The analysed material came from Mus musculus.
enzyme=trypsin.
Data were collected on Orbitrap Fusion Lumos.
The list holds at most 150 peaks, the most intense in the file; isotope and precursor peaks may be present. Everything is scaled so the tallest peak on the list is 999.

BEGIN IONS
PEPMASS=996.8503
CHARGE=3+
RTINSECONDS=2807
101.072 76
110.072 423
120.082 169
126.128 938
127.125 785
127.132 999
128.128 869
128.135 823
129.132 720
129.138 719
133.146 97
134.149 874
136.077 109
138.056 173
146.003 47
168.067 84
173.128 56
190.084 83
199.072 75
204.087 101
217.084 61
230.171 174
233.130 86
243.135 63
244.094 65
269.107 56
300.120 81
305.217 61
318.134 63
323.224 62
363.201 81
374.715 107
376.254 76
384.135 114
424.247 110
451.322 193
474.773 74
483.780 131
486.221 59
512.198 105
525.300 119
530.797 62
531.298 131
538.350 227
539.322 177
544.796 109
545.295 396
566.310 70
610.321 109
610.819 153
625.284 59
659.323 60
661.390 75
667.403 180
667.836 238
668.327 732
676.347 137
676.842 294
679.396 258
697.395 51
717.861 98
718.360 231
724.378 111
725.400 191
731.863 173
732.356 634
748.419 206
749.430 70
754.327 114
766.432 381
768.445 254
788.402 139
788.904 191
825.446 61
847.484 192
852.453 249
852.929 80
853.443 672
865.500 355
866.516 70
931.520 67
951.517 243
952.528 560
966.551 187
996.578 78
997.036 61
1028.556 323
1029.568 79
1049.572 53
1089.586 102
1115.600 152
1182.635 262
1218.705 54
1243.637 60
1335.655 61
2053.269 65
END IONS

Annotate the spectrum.
y1 +K[+304.2071]: 451.322
y2 +S: 538.350
y3 +E: 667.403
y4 +T: 768.445
y5 +Y: 931.520
y6 +P: 1028.556
y7 +S: 1115.600
y8 +Q: 1243.637
b3 +[+304.2071]-SSS: 566.310
b4 +L: 679.396
b5 +S: 766.432
b6 +V: 865.500
b7 +T: 966.551
b9 +TD: 1182.635
b4-H2O: 661.390
b5-H2O: 748.419
b6-H2O: 847.484
b8-H2O: 1049.572
imm. Q: 101.072
imm. F: 120.082
imm. Y: 136.077
tag ion: 305.217
reporter ion: 126.128
reporter ion: 127.125
reporter ion: 127.132
reporter ion: 128.128
reporter ion: 128.135
reporter ion: 129.132
reporter ion: 129.138
reporter ion: 133.146
reporter ion: 134.149
y6+i: 1029.568

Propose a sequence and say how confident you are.
[+304.2071]-SSSLSVTTDFSESLQSPYTESK[+304.2071]
Match probability: 99%